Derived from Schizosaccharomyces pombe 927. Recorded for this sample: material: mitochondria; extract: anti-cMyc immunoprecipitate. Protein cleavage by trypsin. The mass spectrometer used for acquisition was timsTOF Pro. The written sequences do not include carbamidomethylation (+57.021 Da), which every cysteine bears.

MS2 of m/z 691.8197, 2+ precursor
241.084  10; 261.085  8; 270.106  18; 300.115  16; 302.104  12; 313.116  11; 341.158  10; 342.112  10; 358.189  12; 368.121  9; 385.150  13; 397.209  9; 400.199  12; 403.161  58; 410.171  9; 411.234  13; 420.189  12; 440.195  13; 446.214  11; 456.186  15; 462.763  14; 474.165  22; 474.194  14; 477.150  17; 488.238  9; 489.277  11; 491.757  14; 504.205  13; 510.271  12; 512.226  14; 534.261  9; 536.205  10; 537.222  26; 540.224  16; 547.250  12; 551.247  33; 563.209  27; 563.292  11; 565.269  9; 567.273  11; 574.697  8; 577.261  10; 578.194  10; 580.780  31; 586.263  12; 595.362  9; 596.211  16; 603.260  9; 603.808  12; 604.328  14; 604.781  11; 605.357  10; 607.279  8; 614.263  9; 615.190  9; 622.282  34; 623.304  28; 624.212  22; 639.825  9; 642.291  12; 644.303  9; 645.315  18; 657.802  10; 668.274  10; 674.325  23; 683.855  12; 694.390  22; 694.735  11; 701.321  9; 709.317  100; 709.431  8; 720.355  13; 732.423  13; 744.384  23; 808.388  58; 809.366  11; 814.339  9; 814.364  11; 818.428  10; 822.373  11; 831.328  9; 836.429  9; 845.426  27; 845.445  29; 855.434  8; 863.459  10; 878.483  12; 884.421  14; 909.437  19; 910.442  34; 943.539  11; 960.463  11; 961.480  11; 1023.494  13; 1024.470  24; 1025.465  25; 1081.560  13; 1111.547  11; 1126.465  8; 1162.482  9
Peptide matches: {"ATWDTVSAAM(+15.99)DAK": 0.99}
PTMs: oxidation on M10
Formula: C58H91N15O22S
Calculated mass: 1381.6184 Da
Precursor mass error: +4.7 ppm
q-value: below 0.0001
Source protein: Uncharacterized J domain-containing protein C4H3.01 (SPAC4H3.01, Q10209)
Position in protein: 263-275
Organism: Schizosaccharomyces pombe
Neutral mass: 1381.625 Da
Annotated peaks:
709.317  y7
403.161  internal TWD
808.388  y8
622.282  y6
551.247  y5
1025.465  y10 isotope
1024.470  y10
674.325  b6
744.384  y8-CH4SO
909.437  y9
456.186  b4-H2O
474.194  b4
385.150  internal TWD-H2O
504.205  internal TWDT
446.214  y9-H2O^2
814.364  b8-H2O
960.463  y10-CH4SO
341.158  b3-H2O